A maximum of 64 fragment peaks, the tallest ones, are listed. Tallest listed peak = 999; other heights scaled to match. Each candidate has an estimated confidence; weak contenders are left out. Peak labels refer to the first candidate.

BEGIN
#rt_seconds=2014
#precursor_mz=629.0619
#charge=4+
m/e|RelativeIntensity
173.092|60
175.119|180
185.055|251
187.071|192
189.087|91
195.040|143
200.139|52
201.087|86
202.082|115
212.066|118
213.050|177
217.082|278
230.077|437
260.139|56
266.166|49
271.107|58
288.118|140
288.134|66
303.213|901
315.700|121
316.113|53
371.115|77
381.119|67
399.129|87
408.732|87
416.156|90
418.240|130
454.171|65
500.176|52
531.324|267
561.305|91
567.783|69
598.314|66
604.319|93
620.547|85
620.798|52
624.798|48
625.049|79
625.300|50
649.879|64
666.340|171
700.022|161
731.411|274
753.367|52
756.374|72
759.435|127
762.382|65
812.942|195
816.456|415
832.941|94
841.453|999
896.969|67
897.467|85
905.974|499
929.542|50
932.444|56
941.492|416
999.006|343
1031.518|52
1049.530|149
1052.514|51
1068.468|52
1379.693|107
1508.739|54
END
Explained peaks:
173.092	internal AE-CO
175.119	y1
187.071	internal DA
189.087	internal TD-CO
201.087	internal AE
202.082	a2
212.066	b2-H2O
213.050	b2-NH3
217.082	internal TD
230.077	b2
260.139	internal WT-CO
266.166	y4^2
288.118	internal TDA
288.134	internal WT
303.213	y2
315.700	y5^2
316.113	internal DAE
399.129	b3-NH3
408.732	y7^2
416.156	b3
418.240	y3
500.176	b4-NH3
531.324	y4
561.305	y14^3
604.319	y15^3
624.798	precursor-NH3^4
625.049	precursor-NH3^4 M+1
625.300	precursor-NH3^4 M+2
649.879	y11^2
666.340	y17^3
700.022	y18^3
731.411	y12^2
759.435	y6
812.942	y13^2
816.456	y7
832.941	y14-NH3^2
841.453	y14^2
896.969	y15-H2O^2
897.467	y15-NH3^2
905.974	y15^2
929.542	y8
941.492	y16^2
999.006	y17^2
1049.530	y18^2
Match: DNWTDAEGYYRVNIGEVLDKR
Reliability: very strong, 99%
Formula: C110H165N31O37
Theoretical neutral mass: 2512.1983 Da
Mass error: +8.0 ppm
Explained intensity: 84%
Bonds covered: 17 of 20
Protein match: Serine/threonine-protein kinase PRP4 homolog (PRP4K, Q13523)
Location: 666-686

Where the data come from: Derived from Homo sapiens. Sample conditions: strain: HEK293T; material: cells. The peptides come from proteins digested with trypsin. The data were collected using HCD fragmentation.